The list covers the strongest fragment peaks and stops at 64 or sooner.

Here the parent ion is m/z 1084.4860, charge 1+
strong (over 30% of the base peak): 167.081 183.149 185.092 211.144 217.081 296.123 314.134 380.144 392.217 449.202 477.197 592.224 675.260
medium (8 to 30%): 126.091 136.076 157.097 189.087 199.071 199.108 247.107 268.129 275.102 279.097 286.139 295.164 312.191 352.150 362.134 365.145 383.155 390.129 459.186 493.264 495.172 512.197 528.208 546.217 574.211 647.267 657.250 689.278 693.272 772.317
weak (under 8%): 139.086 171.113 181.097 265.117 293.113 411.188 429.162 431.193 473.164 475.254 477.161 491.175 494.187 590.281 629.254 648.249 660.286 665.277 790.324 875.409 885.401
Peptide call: PSEYDTPLY [0.99]
Mods: none
Chemical formula: C50H69N9O18
Share of listed intensity explained: 68%
Protein match: Actin-histidine N-methyltransferase (SETD3, Q86TU7)
Location: 180-188
Order not shown by the fragments: P1-S2, L8-Y9
Assigned peaks: y2 295.164; y3 392.217; y4 493.264; b2 185.092; b3 314.134; b4 477.197; b5 592.224; b6 693.272; b7 790.324; y4-H2O 475.254; y5-H2O 590.281; b4-H2O 459.186; b5-H2O 574.211; b6-H2O 675.260; b7-H2O 772.317; b8-H2O 885.401; a2 157.097; a3 286.139; a4 449.202; a6 665.277; TP-CO internal 171.113; TP-H2O internal 181.097; PL-CO internal 183.149; SE-CO internal 189.087; SE-H2O internal 199.071; TP internal 199.108; PL internal 211.144; SE internal 217.081; EY-CO internal 265.117; EY-H2O internal 275.102; YD internal 279.097; EY internal 293.113; TPL internal 312.191; SEY-H2O internal 362.134; SEY internal 380.144; SEYD internal 495.172; Imm-Y 136.076

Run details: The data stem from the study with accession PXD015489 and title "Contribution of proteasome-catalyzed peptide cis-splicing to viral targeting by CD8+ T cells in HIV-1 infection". The sample was taken from Homo sapiens. Conditions of this sample: strain: C8166; material: T cell line cells; treatment: uninfected; extract: HLA class I-bound peptides (W6/32 immunoprecipitation). Sample preparation did not include digestion with a protease. Tandem mass spectra were obtained on Orbitrap Fusion Lumos.